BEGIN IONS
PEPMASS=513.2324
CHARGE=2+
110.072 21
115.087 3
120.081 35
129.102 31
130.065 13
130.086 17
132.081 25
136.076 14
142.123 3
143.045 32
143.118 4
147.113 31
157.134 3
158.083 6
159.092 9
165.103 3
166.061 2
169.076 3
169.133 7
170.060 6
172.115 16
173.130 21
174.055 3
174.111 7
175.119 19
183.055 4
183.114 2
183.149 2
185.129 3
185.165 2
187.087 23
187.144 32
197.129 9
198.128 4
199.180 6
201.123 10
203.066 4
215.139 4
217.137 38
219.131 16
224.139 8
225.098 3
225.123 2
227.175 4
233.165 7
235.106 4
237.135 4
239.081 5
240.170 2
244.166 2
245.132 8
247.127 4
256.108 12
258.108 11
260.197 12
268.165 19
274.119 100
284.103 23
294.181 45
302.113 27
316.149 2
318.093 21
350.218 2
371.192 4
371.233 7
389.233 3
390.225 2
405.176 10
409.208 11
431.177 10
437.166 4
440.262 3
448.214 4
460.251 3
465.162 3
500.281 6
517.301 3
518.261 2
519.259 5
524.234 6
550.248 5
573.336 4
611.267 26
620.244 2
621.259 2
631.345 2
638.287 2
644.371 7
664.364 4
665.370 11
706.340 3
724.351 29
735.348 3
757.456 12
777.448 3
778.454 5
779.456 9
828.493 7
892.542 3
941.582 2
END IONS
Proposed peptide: DWLSDDFK 99%
Modifications: none
Elemental formula: C47H64N10O16
Share of listed intensity explained: 41%
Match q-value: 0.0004
Observed mass: 1024.450 Da
Peak assignments: 274.119 is a2; 294.181 is y2; 120.081 is immonium F; 147.113 is y1; 129.102 is y1-H2O; 724.351 is y6; 302.113 is b2; 611.267 is y5; 284.103 is b2-H2O; 318.093 is internal SDD; 130.086 is y1-NH3; 409.208 is y3; 431.177 is internal LSDD; 159.092 is immonium W; 524.234 is y4; 465.162 is internal SDDF; 706.340 is y6-H2O; 316.149 is internal LSD

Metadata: The study's record names Spodoptera frugiperda and Trichoplusia ni. Conditions of this sample: strain: Sf21; material: cells; extract: tryptic peptides, high pH reversed-phase prefractionated; method: MaxQuant Andromeda peak list, HCD FTMS. Proteolysis was carried out with trypsin. Processing: isotope clusters collapsed and converted to charge 1; other peaks left as measured.